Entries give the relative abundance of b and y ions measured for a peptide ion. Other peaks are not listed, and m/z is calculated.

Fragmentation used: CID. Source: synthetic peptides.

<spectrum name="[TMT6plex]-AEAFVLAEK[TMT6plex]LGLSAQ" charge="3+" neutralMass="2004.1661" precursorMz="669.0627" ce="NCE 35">
<peaks>
  <peak MZ="218.1135" y="5" label="y_2"/>
  <peak MZ="305.1456" y="13" label="y_3"/>
  <peak MZ="418.2296" y="6" label="y_4"/>
  <peak MZ="473.3002" y="15" label="y_7(2+)"/>
  <peak MZ="475.2511" y="8" label="y_5"/>
  <peak MZ="573.3400" y="1" label="y_9(2+)"/>
  <peak MZ="588.3351" y="11" label="y_6"/>
  <peak MZ="629.8820" y="1" label="y_10(2+)"/>
  <peak MZ="648.3555" y="2" label="b_4"/>
  <peak MZ="709.4264" y="29" label="b_9(2+)"/>
  <peak MZ="747.4238" y="4" label="b_5"/>
  <peak MZ="765.9684" y="37" label="b_10(2+)"/>
  <peak MZ="794.4792" y="60" label="b_11(2+)"/>
  <peak MZ="851.0212" y="100" label="b_12(2+)"/>
  <peak MZ="852.9903" y="3" label="y_14(2+)"/>
  <peak MZ="860.5079" y="2" label="b_6"/>
  <peak MZ="894.5372" y="67" label="b_13(2+)"/>
  <peak MZ="930.0558" y="61" label="b_14(2+)"/>
  <peak MZ="931.5450" y="14" label="b_7"/>
  <peak MZ="945.5930" y="1" label="y_7"/>
</peaks>
</spectrum>

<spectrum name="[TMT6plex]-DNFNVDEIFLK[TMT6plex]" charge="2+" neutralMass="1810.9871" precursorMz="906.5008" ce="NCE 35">
<peaks>
  <peak MZ="345.1971" y="37" label="b_1"/>
  <peak MZ="376.2757" y="42" label="y_1"/>
  <peak MZ="459.2401" y="12" label="b_2"/>
  <peak MZ="489.3598" y="30" label="y_2"/>
  <peak MZ="606.3085" y="14" label="b_3"/>
  <peak MZ="636.4282" y="51" label="y_3"/>
  <peak MZ="720.3514" y="32" label="b_4"/>
  <peak MZ="749.5123" y="30" label="y_4"/>
  <peak MZ="819.4199" y="29" label="b_5"/>
  <peak MZ="878.5549" y="95" label="y_5"/>
  <peak MZ="934.4468" y="100" label="b_6"/>
  <peak MZ="993.5818" y="39" label="y_6"/>
  <peak MZ="1063.4894" y="42" label="b_7"/>
  <peak MZ="1092.6503" y="17" label="y_7"/>
  <peak MZ="1176.5735" y="37" label="b_8"/>
  <peak MZ="1206.6931" y="21" label="y_8"/>
  <peak MZ="1323.6418" y="33" label="b_9"/>
  <peak MZ="1353.7616" y="13" label="y_9"/>
  <peak MZ="1436.7260" y="28" label="b_10"/>
  <peak MZ="1467.8044" y="47" label="y_10"/>
</peaks>
</spectrum>

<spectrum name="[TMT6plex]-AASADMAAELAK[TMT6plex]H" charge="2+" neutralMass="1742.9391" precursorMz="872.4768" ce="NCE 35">
<peaks>
  <peak MZ="301.2073" y="3" label="b_1"/>
  <peak MZ="372.2444" y="3" label="b_2"/>
  <peak MZ="459.2765" y="5" label="b_3"/>
  <peak MZ="513.3347" y="7" label="y_2"/>
  <peak MZ="530.3136" y="3" label="b_4"/>
  <peak MZ="584.3718" y="6" label="y_3"/>
  <peak MZ="643.3422" y="1" label="y_10(2+)"/>
  <peak MZ="645.3405" y="31" label="b_5"/>
  <peak MZ="697.4558" y="8" label="y_4"/>
  <peak MZ="722.3768" y="3" label="y_12(2+)"/>
  <peak MZ="776.3810" y="8" label="b_6"/>
  <peak MZ="794.9421" y="100" label="b_12(2+)"/>
  <peak MZ="826.4984" y="6" label="y_5"/>
  <peak MZ="847.4181" y="9" label="b_7"/>
  <peak MZ="897.5355" y="7" label="y_6"/>
  <peak MZ="918.4553" y="7" label="b_8"/>
  <peak MZ="968.5726" y="5" label="y_7"/>
  <peak MZ="1047.4978" y="12" label="b_9"/>
  <peak MZ="1099.6132" y="20" label="y_8"/>
  <peak MZ="1160.5819" y="8" label="b_10"/>
  <peak MZ="1214.6400" y="4" label="y_9"/>
  <peak MZ="1231.6190" y="7" label="b_11"/>
  <peak MZ="1285.6772" y="3" label="y_10"/>
  <peak MZ="1372.7092" y="3" label="y_11"/>
  <peak MZ="1443.7463" y="4" label="y_12"/>
  <peak MZ="1588.8770" y="6" label="b_12"/>
</peaks>
</spectrum>

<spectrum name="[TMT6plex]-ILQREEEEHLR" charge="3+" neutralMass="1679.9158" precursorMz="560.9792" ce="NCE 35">
<peaks>
  <peak MZ="175.1190" y="12" label="y_1"/>
  <peak MZ="213.1346" y="1" label="y_3(2+)"/>
  <peak MZ="288.2030" y="5" label="y_2"/>
  <peak MZ="342.1772" y="1" label="y_5(2+)"/>
  <peak MZ="343.2543" y="11" label="b_1"/>
  <peak MZ="370.7527" y="14" label="b_4(2+)"/>
  <peak MZ="406.6985" y="1" label="y_6(2+)"/>
  <peak MZ="425.2619" y="30" label="y_3"/>
  <peak MZ="435.2740" y="10" label="b_5(2+)"/>
  <peak MZ="456.3383" y="25" label="b_2"/>
  <peak MZ="471.2198" y="2" label="y_7(2+)"/>
  <peak MZ="499.7953" y="21" label="b_6(2+)"/>
  <peak MZ="549.2703" y="19" label="y_8(2+)"/>
  <peak MZ="554.3045" y="24" label="y_4"/>
  <peak MZ="564.3165" y="8" label="b_7(2+)"/>
  <peak MZ="584.3969" y="11" label="b_3"/>
  <peak MZ="613.2996" y="2" label="y_9(2+)"/>
  <peak MZ="628.8378" y="78" label="b_8(2+)"/>
  <peak MZ="669.8417" y="15" label="y_10(2+)"/>
  <peak MZ="683.3471" y="42" label="y_5"/>
  <peak MZ="697.3673" y="100" label="b_9(2+)"/>
  <peak MZ="740.4980" y="8" label="b_4"/>
  <peak MZ="753.9093" y="24" label="b_10(2+)"/>
  <peak MZ="812.3897" y="7" label="y_6"/>
  <peak MZ="941.4323" y="7" label="y_7"/>
  <peak MZ="1256.6685" y="3" label="b_8"/>
</peaks>
</spectrum>

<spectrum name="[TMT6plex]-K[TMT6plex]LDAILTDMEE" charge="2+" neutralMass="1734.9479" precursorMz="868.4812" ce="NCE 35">
<peaks>
  <peak MZ="408.1435" y="23" label="y_3"/>
  <peak MZ="500.3338" y="13" label="b_5(2+)"/>
  <peak MZ="556.8758" y="15" label="b_6(2+)"/>
  <peak MZ="587.4281" y="3" label="b_1"/>
  <peak MZ="607.3997" y="5" label="b_7(2+)"/>
  <peak MZ="624.2181" y="1" label="y_5"/>
  <peak MZ="664.9131" y="100" label="b_8(2+)"/>
  <peak MZ="700.5121" y="2" label="b_2"/>
  <peak MZ="730.4333" y="18" label="b_9(2+)"/>
  <peak MZ="737.3022" y="2" label="y_6"/>
  <peak MZ="794.9547" y="50" label="b_10(2+)"/>
  <peak MZ="815.5391" y="19" label="b_3"/>
  <peak MZ="850.3863" y="2" label="y_7"/>
  <peak MZ="886.5762" y="4" label="b_4"/>
  <peak MZ="921.4234" y="2" label="y_8"/>
  <peak MZ="999.6603" y="11" label="b_5"/>
  <peak MZ="1112.7444" y="8" label="b_6"/>
  <peak MZ="1213.7920" y="2" label="b_7"/>
  <peak MZ="1328.8190" y="3" label="b_8"/>
  <peak MZ="1459.8595" y="1" label="b_9"/>
</peaks>
</spectrum>

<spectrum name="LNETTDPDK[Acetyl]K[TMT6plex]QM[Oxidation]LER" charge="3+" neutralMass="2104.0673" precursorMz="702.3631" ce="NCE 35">
<peaks>
  <peak MZ="228.1343" y="6" label="b_2"/>
  <peak MZ="304.1616" y="1" label="y_2"/>
  <peak MZ="357.1768" y="6" label="b_3"/>
  <peak MZ="417.2456" y="3" label="y_3"/>
  <peak MZ="458.2245" y="4" label="b_4"/>
  <peak MZ="525.3024" y="6" label="y_6(2+)"/>
  <peak MZ="559.2722" y="2" label="b_5"/>
  <peak MZ="564.2810" y="3" label="y_4"/>
  <peak MZ="610.3552" y="9" label="y_7(2+)"/>
  <peak MZ="667.8686" y="5" label="y_8(2+)"/>
  <peak MZ="674.2991" y="15" label="b_6"/>
  <peak MZ="692.3396" y="5" label="y_5"/>
  <peak MZ="707.3748" y="2" label="b_10(2+)"/>
  <peak MZ="716.3950" y="100" label="y_9(2+)"/>
  <peak MZ="771.3519" y="1" label="b_7"/>
  <peak MZ="773.9084" y="41" label="y_10(2+)"/>
  <peak MZ="824.4323" y="64" label="y_11(2+)"/>
  <peak MZ="844.9218" y="4" label="b_12(2+)"/>
  <peak MZ="874.9562" y="74" label="y_12(2+)"/>
  <peak MZ="886.3788" y="2" label="b_8"/>
  <peak MZ="901.4638" y="2" label="b_13(2+)"/>
  <peak MZ="939.4774" y="82" label="y_13(2+)"/>
  <peak MZ="965.9851" y="9" label="b_14(2+)"/>
  <peak MZ="996.4989" y="10" label="y_14(2+)"/>
  <peak MZ="1056.4844" y="1" label="b_9"/>
</peaks>
</spectrum>

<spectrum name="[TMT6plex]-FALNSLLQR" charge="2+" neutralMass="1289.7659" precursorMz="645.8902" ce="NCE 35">
<peaks>
  <peak MZ="303.1775" y="7" label="y_2"/>
  <peak MZ="377.2386" y="48" label="b_1"/>
  <peak MZ="416.2616" y="10" label="y_3"/>
  <peak MZ="448.2757" y="49" label="b_2"/>
  <peak MZ="529.3456" y="12" label="y_4"/>
  <peak MZ="561.3598" y="44" label="b_3"/>
  <peak MZ="616.3777" y="17" label="y_5"/>
  <peak MZ="675.4027" y="34" label="b_4"/>
  <peak MZ="730.4206" y="44" label="y_6"/>
  <peak MZ="762.4348" y="61" label="b_5"/>
  <peak MZ="843.5047" y="53" label="y_7"/>
  <peak MZ="875.5188" y="76" label="b_6"/>
  <peak MZ="914.5418" y="100" label="y_8"/>
  <peak MZ="988.6029" y="66" label="b_7"/>
  <peak MZ="1116.6615" y="46" label="b_8"/>
</peaks>
</spectrum>

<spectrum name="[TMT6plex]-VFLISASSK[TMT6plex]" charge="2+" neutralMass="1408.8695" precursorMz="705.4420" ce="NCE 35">
<peaks>
  <peak MZ="329.2386" y="29" label="b_1"/>
  <peak MZ="376.2757" y="11" label="y_1"/>
  <peak MZ="463.3078" y="18" label="y_2"/>
  <peak MZ="476.3070" y="39" label="b_2"/>
  <peak MZ="550.3398" y="34" label="y_3"/>
  <peak MZ="589.3911" y="100" label="b_3"/>
  <peak MZ="621.3769" y="27" label="y_4"/>
  <peak MZ="708.4089" y="2" label="y_5"/>
  <peak MZ="789.5072" y="19" label="b_5"/>
  <peak MZ="821.4930" y="49" label="y_6"/>
  <peak MZ="860.5443" y="9" label="b_6"/>
  <peak MZ="934.5771" y="27" label="y_7"/>
  <peak MZ="947.5764" y="9" label="b_7"/>
  <peak MZ="1034.6084" y="3" label="b_8"/>
  <peak MZ="1081.6455" y="55" label="y_8"/>
</peaks>
</spectrum>

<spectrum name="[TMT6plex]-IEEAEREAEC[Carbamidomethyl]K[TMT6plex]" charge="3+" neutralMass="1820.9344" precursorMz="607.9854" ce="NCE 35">
<peaks>
  <peak MZ="268.6568" y="8" label="y_2(2+)"/>
  <peak MZ="333.1781" y="2" label="y_3(2+)"/>
  <peak MZ="343.2543" y="15" label="b_1"/>
  <peak MZ="376.2757" y="34" label="y_1"/>
  <peak MZ="433.2180" y="2" label="y_5(2+)"/>
  <peak MZ="472.2969" y="34" label="b_2"/>
  <peak MZ="479.2638" y="29" label="b_6(2+)"/>
  <peak MZ="511.2685" y="59" label="y_6(2+)"/>
  <peak MZ="536.3064" y="93" label="y_2"/>
  <peak MZ="543.7851" y="16" label="b_7(2+)"/>
  <peak MZ="575.7899" y="100" label="y_7(2+)"/>
  <peak MZ="579.3036" y="16" label="b_8(2+)"/>
  <peak MZ="601.3395" y="55" label="b_3"/>
  <peak MZ="611.3084" y="5" label="y_8(2+)"/>
  <peak MZ="643.8250" y="72" label="b_9(2+)"/>
  <peak MZ="665.3490" y="36" label="y_3"/>
  <peak MZ="672.3766" y="25" label="b_4"/>
  <peak MZ="675.8297" y="39" label="y_9(2+)"/>
  <peak MZ="723.8403" y="8" label="b_10(2+)"/>
  <peak MZ="736.3861" y="30" label="y_4"/>
  <peak MZ="740.3510" y="58" label="y_10(2+)"/>
  <peak MZ="801.4192" y="42" label="b_5"/>
  <peak MZ="865.4287" y="24" label="y_5"/>
  <peak MZ="957.5203" y="2" label="b_6"/>
  <peak MZ="1021.5298" y="2" label="y_6"/>
  <peak MZ="1157.6000" y="1" label="b_8"/>
  <peak MZ="1286.6426" y="6" label="b_9"/>
</peaks>
</spectrum>

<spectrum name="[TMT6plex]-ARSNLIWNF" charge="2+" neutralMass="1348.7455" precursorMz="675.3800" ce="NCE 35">
<peaks>
  <peak MZ="280.1292" y="7" label="y_2"/>
  <peak MZ="301.2073" y="10" label="b_1"/>
  <peak MZ="329.6953" y="5" label="b_4(2+)"/>
  <peak MZ="386.2374" y="7" label="b_5(2+)"/>
  <peak MZ="442.7794" y="26" label="b_6(2+)"/>
  <peak MZ="457.3084" y="3" label="b_2"/>
  <peak MZ="466.2085" y="8" label="y_3"/>
  <peak MZ="535.8190" y="43" label="b_7(2+)"/>
  <peak MZ="544.3405" y="10" label="b_3"/>
  <peak MZ="579.2925" y="5" label="y_4"/>
  <peak MZ="592.8405" y="100" label="b_8(2+)"/>
  <peak MZ="658.3834" y="8" label="b_4"/>
  <peak MZ="771.4675" y="13" label="b_5"/>
  <peak MZ="884.5515" y="67" label="b_6"/>
  <peak MZ="893.4516" y="2" label="y_7"/>
  <peak MZ="1070.6309" y="28" label="b_7"/>
  <peak MZ="1184.6737" y="2" label="b_8"/>
</peaks>
</spectrum>

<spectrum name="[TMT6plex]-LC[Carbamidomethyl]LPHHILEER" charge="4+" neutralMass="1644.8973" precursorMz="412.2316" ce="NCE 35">
<peaks>
  <peak MZ="175.1190" y="6" label="y_1"/>
  <peak MZ="273.6477" y="5" label="y_4(2+)"/>
  <peak MZ="304.1616" y="8" label="y_2"/>
  <peak MZ="330.1898" y="8" label="y_5(2+)"/>
  <peak MZ="343.2543" y="5" label="b_1"/>
  <peak MZ="344.1858" y="22" label="y_8(3+)"/>
  <peak MZ="367.5461" y="5" label="b_7(3+)"/>
  <peak MZ="398.7192" y="4" label="y_6(2+)"/>
  <peak MZ="425.7440" y="2" label="b_5(2+)"/>
  <peak MZ="433.2041" y="42" label="y_3"/>
  <peak MZ="435.2240" y="1" label="y_10(3+)"/>
  <peak MZ="448.2549" y="8" label="b_9(3+)"/>
  <peak MZ="467.2487" y="10" label="y_7(2+)"/>
  <peak MZ="491.2691" y="10" label="b_10(3+)"/>
  <peak MZ="494.2734" y="60" label="b_6(2+)"/>
  <peak MZ="503.2849" y="39" label="b_2"/>
  <peak MZ="515.7751" y="100" label="y_8(2+)"/>
  <peak MZ="546.2882" y="12" label="y_4"/>
  <peak MZ="550.8154" y="63" label="b_7(2+)"/>
  <peak MZ="572.3171" y="2" label="y_9(2+)"/>
  <peak MZ="607.3575" y="3" label="b_8(2+)"/>
  <peak MZ="616.3690" y="7" label="b_3"/>
  <peak MZ="659.3723" y="3" label="y_5"/>
  <peak MZ="671.8788" y="2" label="b_9(2+)"/>
  <peak MZ="796.4312" y="8" label="y_6"/>
  <peak MZ="850.4807" y="3" label="b_5"/>
</peaks>
</spectrum>